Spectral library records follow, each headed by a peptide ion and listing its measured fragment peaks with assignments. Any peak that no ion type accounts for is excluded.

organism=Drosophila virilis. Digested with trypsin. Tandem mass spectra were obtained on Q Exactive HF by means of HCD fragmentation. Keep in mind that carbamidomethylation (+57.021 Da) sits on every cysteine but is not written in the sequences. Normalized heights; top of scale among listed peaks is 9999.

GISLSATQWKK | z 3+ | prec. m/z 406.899
86.097 4877 immonium L/I
129.103 1697 y1-H2O
143.118 9999 a2
171.113 1316 b2
424.733 479 y7++
461.286 307 y3
481.277 367 y8++
524.794 537 y9++
690.394 1186 y5
761.440 483 y6
848.466 3986 y7
Match confidence: almost certain, 99%

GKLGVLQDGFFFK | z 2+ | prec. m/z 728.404
120.081 3420 immonium F
129.103 9999 y1-H2O
130.087 927 y1-NH3
186.124 5727 b2
281.195 1315 b3-H2O
441.247 1515 y3
645.341 1760 y5
760.367 1100 y6
1001.508 1819 y8
1157.594 3913 y10
Match confidence: almost certain, 99%

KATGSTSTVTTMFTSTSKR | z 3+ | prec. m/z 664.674
175.119 1571 y1
491.289 1334 y4
509.261 1282 b11-H2O++
578.326 5976 y5
679.378 9999 y6
716.359 1211 b8-H2O
734.368 2044 b8
826.447 9670 y7
833.443 2291 b9
916.471 1367 b10-H2O
957.481 2544 y8
1035.524 1617 b11
1058.535 4370 y9
1159.567 3847 y10
Match confidence: almost certain, 99%

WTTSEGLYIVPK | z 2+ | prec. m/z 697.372
129.102 1817 y1-H2O
147.113 859 y1
159.092 7598 immonium W
226.155 1062 y2-H2O
244.165 9999 y2
260.140 1659 a2
270.123 447 b2-H2O
288.134 1787 b2
334.176 469 int GLY
343.235 2096 y3
371.171 449 b3-H2O
447.259 890 int GLYI
619.383 1476 y5
789.484 945 y7
918.527 841 y8
1106.607 2158 y10
Match confidence: almost certain, 99%